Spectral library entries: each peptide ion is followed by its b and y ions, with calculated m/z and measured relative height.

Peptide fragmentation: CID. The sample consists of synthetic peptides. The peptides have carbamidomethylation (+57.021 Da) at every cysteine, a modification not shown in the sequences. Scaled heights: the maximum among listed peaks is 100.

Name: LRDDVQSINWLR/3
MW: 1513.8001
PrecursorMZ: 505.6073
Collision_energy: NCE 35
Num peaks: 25
175.119 8 y1+
288.203 11 y2+
294.666 6 y4++
300.161 9 b5++
351.208 12 y5++
364.190 29 b6++
385.219 5 b3+
394.724 23 y6++
407.706 21 b7++
458.754 30 y7++
464.248 18 b8++
474.282 26 y3+
500.246 23 b4+
521.270 11 b9++
565.801 8 y9++
588.325 100 y4+
599.315 50 b5+
614.309 20 b10++
670.852 27 b11++
701.409 27 y5+
727.373 18 b6+
788.441 44 y6+
814.405 14 b7+
916.500 3 y7+
927.489 3 b8+

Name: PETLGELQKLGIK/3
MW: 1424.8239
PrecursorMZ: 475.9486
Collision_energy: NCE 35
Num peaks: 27
147.113 5 y1+
215.655 2 y4++
227.103 22 b2+
260.197 2 y2+
279.702 2 y5++
317.218 7 y3+
328.150 8 b3+
343.732 1 y6++
400.274 27 y7++
430.302 14 y4+
441.234 5 b4+
464.795 7 y8++
493.306 25 y9++
549.848 13 y10++
555.314 2 b10++
558.397 19 y5+
583.824 4 b11++
600.372 100 y11++
627.298 26 b6+
640.366 3 b12++
664.893 70 y12++
686.456 14 y6+
740.383 4 b7+
799.540 6 y7+
868.441 4 b8+
985.604 6 y9+
1166.642 1 b11+

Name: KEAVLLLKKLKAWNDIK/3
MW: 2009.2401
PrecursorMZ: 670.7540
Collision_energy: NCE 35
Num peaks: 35
258.145 2 b2+
260.197 15 y2+
338.177 1 y5++
373.695 3 y6++
375.224 1 y3+
428.250 3 b4+
437.743 1 y7++
489.267 3 y4+
494.285 2 y8++
512.350 6 b9++
541.334 6 b5+
558.332 10 y9++
568.892 8 b10++
622.380 15 y10++
632.939 9 b11++
654.419 8 b6+
675.346 2 y5+
678.922 1 y11++
735.464 7 y12++
746.383 16 y6+
761.498 5 b13++
767.503 7 b7+
792.006 11 y13++
818.519 4 b14++
841.540 12 y14++
874.478 15 y7+
876.033 100 b15++
877.059 58 y15++
895.598 7 b8+
932.575 38 b16++
941.580 72 y16++
987.562 8 y8+
1023.693 1 b9+
1115.657 4 y9+
1136.776 2 b10+

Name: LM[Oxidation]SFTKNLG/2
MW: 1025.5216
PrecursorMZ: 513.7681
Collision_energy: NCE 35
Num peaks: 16
189.123 7 y2+
261.127 50 b2+
303.166 3 y3+
348.159 8 b3+
419.710 15 b7++
431.261 10 y4+
457.226 17 y8++
476.252 88 b8++
495.227 27 b4+
532.309 17 y5+
596.275 12 b5+
679.377 15 y6+
724.370 15 b6+
766.409 100 y7+
838.413 32 b7+
913.445 3 y8+

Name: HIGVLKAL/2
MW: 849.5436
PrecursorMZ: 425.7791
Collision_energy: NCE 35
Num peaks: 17
132.102 5 y1+
203.139 21 y2+
204.124 1 b4++
251.150 74 b2+
308.172 2 b3+
324.713 4 b6++
331.234 9 y3+
357.250 1 y7++
360.232 68 b7++
407.240 16 b4+
444.318 6 y4+
520.324 35 b5+
543.386 2 y5+
600.408 100 y6+
648.419 39 b6+
713.492 17 y7+
719.456 2 b7+

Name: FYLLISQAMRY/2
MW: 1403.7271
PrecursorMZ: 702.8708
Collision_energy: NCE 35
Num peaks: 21
311.139 9 b2+
338.182 20 y2+
424.223 16 b3+
469.223 15 y3+
491.263 3 y8++
537.307 19 b4+
540.260 21 y4+
547.805 11 y9++
612.334 100 b10++
629.337 3 y10++
650.391 23 b5+
668.318 22 y5+
737.423 5 b6+
755.350 38 y6+
865.482 10 b7+
868.435 18 y7+
936.519 9 b8+
981.519 12 y8+
1067.559 14 b9+
1094.603 11 y9+
1223.661 8 b10+

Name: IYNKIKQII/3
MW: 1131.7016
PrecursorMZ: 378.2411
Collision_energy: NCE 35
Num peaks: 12
132.102 9 y1+
245.186 2 y2+
277.155 8 b2+
307.715 3 y5++
316.692 2 b5++
373.245 1 y3+
428.784 21 y7++
444.769 5 b7++
501.340 38 y4+
510.316 100 y8++
519.293 2 b4+
614.424 1 y5+

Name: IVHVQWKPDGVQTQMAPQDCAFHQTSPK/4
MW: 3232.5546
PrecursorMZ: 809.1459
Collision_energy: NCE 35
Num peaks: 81
244.166 2 y2+
280.656 2 y5++
305.828 2 y8+++
331.198 2 y3+
349.185 2 y6++
350.219 15 b3+
387.545 2 b10+++
397.513 4 y10+++
422.719 2 y7++
432.245 6 y4+
440.200 2 y11+++
446.264 6 b7++
449.287 12 b4+
458.238 2 y8++
472.551 4 y12+++
496.937 6 b13+++
538.253 15 y9++
539.623 8 b14+++
539.910 10 y14+++
552.303 15 b9++
560.304 10 y5+
577.346 12 b5+
580.814 6 b10++
582.596 6 y15+++
583.303 4 b15+++
595.767 8 y10++
606.982 6 b16+++
616.279 4 y16+++
630.348 12 b11++
639.333 6 b17+++
658.965 8 y17+++
659.796 8 y11++
682.019 8 b18+++
691.988 8 y18+++
694.378 15 b12++
697.363 13 y6+
708.322 100 y12++
720.362 10 b19+++
743.841 37 y13++
744.902 35 b13++
749.337 10 y20+++
763.425 19 b6+
773.705 25 b20+++
781.688 52 y21+++
797.384 29 b21+++
824.386 23 y22+++
844.431 13 y7+
846.407 4 b22+++
873.390 12 y15++
874.451 31 b15++
886.413 17 y23+++
891.520 15 b7+
892.093 17 b23+++
909.970 37 b16++
915.468 12 y8+
923.914 75 y16++
929.099 29 y24+++
934.779 13 b24+++
958.496 2 b17++
962.122 79 y25+++
968.462 6 b25+++
987.943 12 y17++
988.573 17 b8+
997.473 8 b26+++
1007.808 25 y26+++
1022.525 6 b18++
1029.824 6 b27+++
1037.478 4 y18++
1040.831 10 y27+++
1065.988 27 y19++
1075.499 13 y9+
1080.039 10 b19++
1103.600 6 b9+
1123.502 2 y20++
1160.054 2 b20++
1172.028 21 y21++
1190.526 10 y10+
1259.690 4 b11+
1269.107 2 b22++
1387.748 2 b12+
1415.637 10 y12+

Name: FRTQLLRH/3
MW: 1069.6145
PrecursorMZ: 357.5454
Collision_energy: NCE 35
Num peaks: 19
156.077 32 y1+
203.116 1 b3++
213.135 11 y3++
267.145 15 b4++
269.677 11 y4++
304.177 15 b2+
312.178 41 y2+
323.687 8 b5++
333.706 3 y5++
380.229 2 b6++
384.230 11 y6++
405.224 13 b3+
425.262 100 y3+
458.280 75 b7++
462.280 19 y7++
533.283 41 b4+
538.346 28 y4+
646.367 14 b5+
759.451 3 b6+

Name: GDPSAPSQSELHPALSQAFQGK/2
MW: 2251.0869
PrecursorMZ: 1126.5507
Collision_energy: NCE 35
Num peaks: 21
479.261 1 y4+
550.298 2 y5+
765.389 4 y7+
878.473 2 y8+
912.966 22 y17++
948.484 6 y18++
949.510 1 y9+
956.396 1 b10+
992.000 1 y19++
1024.987 2 b20++
1040.526 100 y20++
1046.563 27 y10+
1053.498 1 b21++
1069.480 2 b11+
1183.622 8 y11+
1206.539 14 b12+
1296.706 4 y12+
1425.749 2 y13+
1487.713 3 b15+
1512.781 3 y14+
1824.924 4 y17+

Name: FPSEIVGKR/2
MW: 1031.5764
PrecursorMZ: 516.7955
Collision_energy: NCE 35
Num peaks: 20
175.119 9 y1+
245.128 8 b2+
286.698 2 y5++
303.214 2 y2+
332.160 3 b3+
351.219 1 y6++
360.235 15 y3+
394.735 23 y7++
429.740 1 b8++
443.261 100 y8++
459.304 22 y4+
461.203 6 b4+
572.388 16 y5+
574.287 5 b5+
673.356 5 b6+
701.430 12 y6+
730.377 1 b7+
788.462 37 y7+
858.472 6 b8+
885.515 4 y8+

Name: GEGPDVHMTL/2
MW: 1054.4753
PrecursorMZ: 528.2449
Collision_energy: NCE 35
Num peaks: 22
187.071 9 b2+
233.150 5 y2+
244.093 3 b3+
300.662 3 y5++
341.146 2 b4+
358.176 1 y6++
364.190 3 y3+
406.702 17 y7++
412.174 2 b8++
435.213 100 y8++
456.173 5 b5+
462.698 28 b9++
499.734 17 y9++
501.249 27 y4+
555.241 7 b6+
600.317 7 y5+
692.300 4 b7+
715.344 2 y6+
812.397 9 y7+
823.340 5 b8+
869.419 28 y8+
924.388 9 b9+

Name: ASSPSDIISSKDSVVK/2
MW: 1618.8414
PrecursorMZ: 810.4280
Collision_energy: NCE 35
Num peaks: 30
246.108 2 b3+
430.193 1 b5+
432.282 12 y4+
481.779 3 y9++
538.322 2 y10++
545.220 5 b6+
547.309 7 y5+
594.791 4 b12++
595.835 5 y11++
639.351 5 y12++
658.304 6 b7+
675.404 8 y6+
687.877 100 y13++
731.393 46 y14++
737.375 4 b15++
762.436 14 y7+
771.388 7 b8+
774.909 8 y15++
849.468 46 y8+
858.420 2 b9+
945.452 2 b10+
962.552 46 y9+
1073.547 2 b11+
1075.636 21 y10+
1188.574 13 b12+
1190.663 5 y11+
1275.606 2 b13+
1277.695 3 y12+
1374.747 14 y13+
1473.743 9 b15+

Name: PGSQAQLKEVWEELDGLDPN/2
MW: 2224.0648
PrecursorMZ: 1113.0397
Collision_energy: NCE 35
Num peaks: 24
569.268 2 b6+
682.352 3 b7+
743.357 1 y7+
772.367 2 y13++
798.407 2 b14++
810.447 3 b8+
855.920 14 b15++
872.400 1 y8+
884.431 3 b16++
939.489 2 b9+
940.973 5 b17++
998.487 100 b18++
1001.442 2 y9+
1038.558 11 b10+
1047.013 1 b19++
1187.521 3 y10+
1224.637 6 b11+
1353.680 4 b12+
1482.722 3 b13+
1543.728 1 y13+
1595.806 3 b14+
1710.833 5 b15+
1880.939 2 b17+
1995.966 2 b18+